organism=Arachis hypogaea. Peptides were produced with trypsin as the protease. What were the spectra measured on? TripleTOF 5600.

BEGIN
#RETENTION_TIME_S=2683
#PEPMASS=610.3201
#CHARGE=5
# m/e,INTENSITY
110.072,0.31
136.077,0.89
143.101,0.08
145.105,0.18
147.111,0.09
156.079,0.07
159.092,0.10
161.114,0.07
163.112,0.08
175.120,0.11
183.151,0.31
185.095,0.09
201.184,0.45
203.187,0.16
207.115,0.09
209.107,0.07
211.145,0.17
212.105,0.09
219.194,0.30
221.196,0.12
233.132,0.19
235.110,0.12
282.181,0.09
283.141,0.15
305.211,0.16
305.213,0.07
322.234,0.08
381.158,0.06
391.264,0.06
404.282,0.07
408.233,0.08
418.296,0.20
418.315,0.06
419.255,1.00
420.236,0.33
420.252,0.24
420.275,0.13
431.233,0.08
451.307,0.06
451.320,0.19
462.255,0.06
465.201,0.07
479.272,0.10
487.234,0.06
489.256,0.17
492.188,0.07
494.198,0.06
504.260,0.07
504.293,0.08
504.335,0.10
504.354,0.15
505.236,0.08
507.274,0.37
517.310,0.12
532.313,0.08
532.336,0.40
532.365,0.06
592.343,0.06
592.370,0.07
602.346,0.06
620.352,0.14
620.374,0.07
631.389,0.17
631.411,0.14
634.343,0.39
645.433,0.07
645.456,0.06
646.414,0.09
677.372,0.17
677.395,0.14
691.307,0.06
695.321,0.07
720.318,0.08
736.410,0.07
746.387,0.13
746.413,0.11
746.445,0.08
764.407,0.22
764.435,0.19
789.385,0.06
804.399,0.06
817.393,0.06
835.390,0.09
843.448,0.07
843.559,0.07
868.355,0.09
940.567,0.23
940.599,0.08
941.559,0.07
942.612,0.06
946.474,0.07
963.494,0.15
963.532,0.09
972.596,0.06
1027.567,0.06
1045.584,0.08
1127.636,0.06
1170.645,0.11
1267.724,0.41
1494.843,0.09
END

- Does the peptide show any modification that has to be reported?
  Yes (an iTRAQ 8-plex tag on the N-terminus and an iTRAQ 8-plex tag on K21).

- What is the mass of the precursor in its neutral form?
  3046.564 Da, where the mass equals 5 times (m/z − 1.00728).

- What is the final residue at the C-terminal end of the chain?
  K, that is, lysine.

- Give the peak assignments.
  y_1 +K[iTRAQ8plex] 451.320, y_4 +PSE 764.435, y_6^2 +SR 504.293, y_7 +Y 1170.645, y_8^2 +P 634.343, b_1 +[iTRAQ8plex]-D 420.236, b_2 +S 507.274, b_3 +L 620.352, b_4 +G 677.372, b_5 +S 764.407, b_8 +PIA 1045.584, y_4-H2O 746.445, b_2-H2O 489.256, b_3-H2O 602.346, b_5-H2O 746.387, b_6-H2O 843.448, b_8-H2O 1027.567, a_2 479.272, a_3 592.370, a_5 736.410, int. PIA 282.181, imm Y 136.077, intact tag 305.211

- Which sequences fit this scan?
  [iTRAQ8plex]-DSLGSPIAYFYFDPYSRPSEK[iTRAQ8plex] - near certain, 99%

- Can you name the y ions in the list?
  y1, y4, y6, y7 and y8.